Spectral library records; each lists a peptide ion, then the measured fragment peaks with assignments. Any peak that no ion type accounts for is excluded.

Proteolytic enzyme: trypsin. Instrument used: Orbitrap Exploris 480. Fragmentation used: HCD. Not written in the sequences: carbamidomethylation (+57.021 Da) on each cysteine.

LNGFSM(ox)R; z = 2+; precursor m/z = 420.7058
112.087 / 19 R-17 immonium, 120.081 / 56 F immonium, 175.119 / 100 y(1), 211.108 / 27 b(2)-17, 228.134 / 22 b(2),
345.189 / 30 y(3)-64, 409.186 / 32 y(3), 549.278 / 93 y(5)-64, 613.277 / 38 y(5), 663.320 / 70 y(6)-64,
710.291 / 18 y(6)-17, 727.319 / 25 y(6)
How sure: firm